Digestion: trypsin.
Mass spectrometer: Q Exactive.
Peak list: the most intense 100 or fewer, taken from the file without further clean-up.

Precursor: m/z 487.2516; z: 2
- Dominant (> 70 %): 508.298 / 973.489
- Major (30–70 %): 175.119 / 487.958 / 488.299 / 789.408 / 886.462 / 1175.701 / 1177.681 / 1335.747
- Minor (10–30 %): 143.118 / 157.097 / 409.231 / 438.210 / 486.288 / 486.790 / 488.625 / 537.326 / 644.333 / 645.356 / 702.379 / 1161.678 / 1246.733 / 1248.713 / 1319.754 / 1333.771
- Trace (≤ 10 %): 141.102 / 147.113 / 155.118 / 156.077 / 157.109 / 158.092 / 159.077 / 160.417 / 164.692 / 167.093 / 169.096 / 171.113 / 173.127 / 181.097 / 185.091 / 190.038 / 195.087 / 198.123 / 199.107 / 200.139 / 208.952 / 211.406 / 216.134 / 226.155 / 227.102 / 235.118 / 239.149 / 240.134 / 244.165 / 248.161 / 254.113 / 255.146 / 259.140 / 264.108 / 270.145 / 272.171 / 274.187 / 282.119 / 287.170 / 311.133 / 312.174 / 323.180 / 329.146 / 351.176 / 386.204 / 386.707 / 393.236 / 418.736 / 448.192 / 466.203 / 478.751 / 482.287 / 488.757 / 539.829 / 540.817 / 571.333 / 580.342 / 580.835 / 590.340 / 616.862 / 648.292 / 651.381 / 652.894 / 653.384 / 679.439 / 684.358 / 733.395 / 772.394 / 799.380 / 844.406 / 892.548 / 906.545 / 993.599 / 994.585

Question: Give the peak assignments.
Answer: 175.12 is y1, 274.19 is y2, 508.30 is y4, 645.36 is y5, 323.18 is y5^2, 702.38 is y6, 789.41 is y7, 886.46 is y8, 185.09 is b2, 329.15 is b4, 466.20 is b5, 799.38 is b8, 157.11 is y1-H2O, 158.09 is y1-NH3, 393.24 is y3-H2O, 386.20 is y7-H2O^2, 254.11 is b3-H2O, 311.13 is b4-H2O, 448.19 is b5-H2O, 157.10 is a2, 438.21 is a5, 973.49 is precursor, 264.11 is internal-SGH-H2O, 282.12 is internal-SGH

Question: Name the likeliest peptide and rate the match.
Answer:
1. SPSGHPHVR (firm)

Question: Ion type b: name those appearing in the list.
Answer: b2, b4, b5 and b8.

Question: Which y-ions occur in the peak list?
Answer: y1, y2, y4, y5, y6, y7 and y8.